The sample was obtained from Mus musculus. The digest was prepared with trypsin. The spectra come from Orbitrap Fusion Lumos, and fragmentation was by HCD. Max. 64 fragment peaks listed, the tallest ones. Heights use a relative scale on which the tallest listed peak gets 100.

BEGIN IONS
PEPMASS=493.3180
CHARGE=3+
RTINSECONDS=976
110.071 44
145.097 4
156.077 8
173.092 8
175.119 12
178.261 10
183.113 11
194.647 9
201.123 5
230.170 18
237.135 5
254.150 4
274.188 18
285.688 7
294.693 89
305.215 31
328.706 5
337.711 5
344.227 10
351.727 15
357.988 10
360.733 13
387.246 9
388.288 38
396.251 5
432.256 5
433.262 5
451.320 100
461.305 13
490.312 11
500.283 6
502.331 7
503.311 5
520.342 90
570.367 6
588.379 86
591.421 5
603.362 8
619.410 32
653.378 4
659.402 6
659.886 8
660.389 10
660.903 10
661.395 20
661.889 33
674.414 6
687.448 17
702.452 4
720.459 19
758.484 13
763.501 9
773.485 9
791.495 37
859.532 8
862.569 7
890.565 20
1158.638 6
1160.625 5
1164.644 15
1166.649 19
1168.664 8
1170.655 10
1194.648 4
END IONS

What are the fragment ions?
y1 = 451.32, y2 = 588.38, y2++ = 294.69, y3 = 687.45, y3++ = 344.23, y4 = 758.48, y5 = 859.53, b2 = 520.34, b3 = 619.41, b4 = 720.46, b4++ = 360.73, b5 = 791.50, b5++ = 396.25, b6 = 890.57, y2-H2O = 570.37, b2-H2O = 502.33, b2-NH3 = 503.31, b4-H2O = 702.45, b4-H2O++ = 351.73, b5-H2O = 773.49, b5-H2O++ = 387.25, a3 = 591.42, a5 = 763.50, a6 = 862.57, internal TA-CO = 145.10, internal TA = 173.09, internal VT-H2O = 183.11, internal VT = 201.12, internal VH = 237.14, H immonium = 110.07, whole tag = 305.22

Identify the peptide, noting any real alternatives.
SK(+304.21)VTAVHK(+304.21)
Chance of being right: 0.99

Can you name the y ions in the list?
y1, y2, y3, y4 and y5.

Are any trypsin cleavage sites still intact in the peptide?
1 missed: after K2.